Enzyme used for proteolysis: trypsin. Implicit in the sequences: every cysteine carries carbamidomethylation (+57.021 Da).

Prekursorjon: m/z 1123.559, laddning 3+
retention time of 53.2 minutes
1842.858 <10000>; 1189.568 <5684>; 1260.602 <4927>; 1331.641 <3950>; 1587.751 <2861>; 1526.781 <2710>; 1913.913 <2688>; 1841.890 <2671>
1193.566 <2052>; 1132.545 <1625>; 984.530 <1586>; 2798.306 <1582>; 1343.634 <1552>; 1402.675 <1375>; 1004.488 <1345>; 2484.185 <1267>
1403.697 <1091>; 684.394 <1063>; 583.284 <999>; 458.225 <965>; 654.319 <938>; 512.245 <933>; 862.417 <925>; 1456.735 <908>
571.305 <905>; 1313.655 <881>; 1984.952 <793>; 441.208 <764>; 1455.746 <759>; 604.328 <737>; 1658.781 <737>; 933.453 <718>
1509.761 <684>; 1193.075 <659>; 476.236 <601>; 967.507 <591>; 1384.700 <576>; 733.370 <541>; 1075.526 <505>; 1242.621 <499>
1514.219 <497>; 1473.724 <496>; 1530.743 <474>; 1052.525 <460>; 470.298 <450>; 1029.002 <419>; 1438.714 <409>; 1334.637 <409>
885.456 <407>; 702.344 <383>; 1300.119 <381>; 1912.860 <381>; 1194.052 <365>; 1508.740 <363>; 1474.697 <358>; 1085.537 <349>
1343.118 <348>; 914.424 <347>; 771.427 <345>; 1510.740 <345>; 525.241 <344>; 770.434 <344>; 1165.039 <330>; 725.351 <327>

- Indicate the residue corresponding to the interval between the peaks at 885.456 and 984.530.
  Measured gap 99.074 versus residue mass 99.068: a match to valine (V).

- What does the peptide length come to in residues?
  38 residues.

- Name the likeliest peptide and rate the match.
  {"DVKDLLSNVGSGGAAAAPSAGGAAAAGGAAAEEKAEEK": "near certain, 99%"}

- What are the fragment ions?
  internal PSAGGA 441.208
b4 458.225
internal KDLL 470.298
y4 476.236
b5 571.305
y5 604.328
b6 684.394
y6 733.370
b7 771.427
y7 862.417
b8 885.456
y8 933.453
b9-NH3 967.507
b9 984.530
y9 1004.488
y10 1075.526
y11 1132.545
y12 1189.568
y29^2 1193.075
b13 1242.621
y13 1260.602
b14 1313.655
y14 1331.641
y32-NH3^2 1334.637
y32^2 1343.118
b15 1384.700
y15 1402.675
b16-NH3 1438.714
b16 1455.746
y16 1473.724
b17-NH3 1509.761
b17 1526.781
y17 1530.743
y18 1587.751
y19 1658.781
y21 1842.858
y22 1913.913
y23 1984.952
y30 2484.185
y33 2798.306

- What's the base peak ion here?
  The identity of the m/z 1842.858 peak is y21: the last 21 residues (PSAGGAAAAGGAAAEEKAEEK), charge 1+.